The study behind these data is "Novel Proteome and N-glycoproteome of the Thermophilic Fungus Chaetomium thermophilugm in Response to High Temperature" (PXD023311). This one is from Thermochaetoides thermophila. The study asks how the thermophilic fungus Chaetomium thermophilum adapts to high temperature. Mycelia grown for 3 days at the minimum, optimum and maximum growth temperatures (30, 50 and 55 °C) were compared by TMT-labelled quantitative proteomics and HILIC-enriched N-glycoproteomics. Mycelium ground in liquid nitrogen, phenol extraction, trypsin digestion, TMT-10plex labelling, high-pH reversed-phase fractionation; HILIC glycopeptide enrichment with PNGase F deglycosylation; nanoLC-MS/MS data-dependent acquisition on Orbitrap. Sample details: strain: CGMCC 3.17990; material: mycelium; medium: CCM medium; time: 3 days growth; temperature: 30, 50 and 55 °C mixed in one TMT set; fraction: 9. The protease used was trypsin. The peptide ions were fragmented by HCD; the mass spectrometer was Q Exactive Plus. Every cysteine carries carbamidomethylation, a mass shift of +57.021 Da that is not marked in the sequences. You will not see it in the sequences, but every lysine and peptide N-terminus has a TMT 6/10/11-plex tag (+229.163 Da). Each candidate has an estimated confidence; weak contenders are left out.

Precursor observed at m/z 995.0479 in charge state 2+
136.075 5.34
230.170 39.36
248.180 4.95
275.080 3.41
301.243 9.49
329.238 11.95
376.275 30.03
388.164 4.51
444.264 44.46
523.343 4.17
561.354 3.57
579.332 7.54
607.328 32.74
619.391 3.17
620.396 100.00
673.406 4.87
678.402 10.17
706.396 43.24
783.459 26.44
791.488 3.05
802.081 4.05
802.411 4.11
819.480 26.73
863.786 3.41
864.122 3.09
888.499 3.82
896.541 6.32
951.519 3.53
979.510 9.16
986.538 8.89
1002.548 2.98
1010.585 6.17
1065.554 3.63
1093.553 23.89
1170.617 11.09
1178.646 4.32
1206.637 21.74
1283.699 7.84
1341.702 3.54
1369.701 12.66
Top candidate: VDYVICNLYPFK
Probability: 99%
Modified residues: only the fixed ones
Theoretical neutral mass: 1988.0847 Da
Intensity explained: 93%
Cleavages seen: 11 of 11
Source protein: Putative bifunctional purine biosynthesis protein (CTHT_0057880, G0SCN7)
Residues: 96-107
Residues the ladder does not order: none
Annotated peaks: 136.075 Y immonium | 230.170 cleaved tag | 275.080 CN internal | 301.243 a1 | 329.238 b1 | 376.275 y1 | 388.164 ICN internal | 444.264 b2 | 523.343 y2 | 579.332 a3 | 607.328 b3 | 620.396 y3 | 678.402 a4 | 706.396 b4 | 783.459 y4 | 791.488 a5 | 819.480 b5 | 896.541 y5 | 951.519 a6 | 979.510 b6 | 986.538 precursor-NH3^2+ | 1010.585 y6 | 1065.554 a7 | 1093.553 b7 | 1170.617 y7 | 1178.646 a8 | 1206.637 b8 | 1283.699 y8 | 1341.702 a9 | 1369.701 b9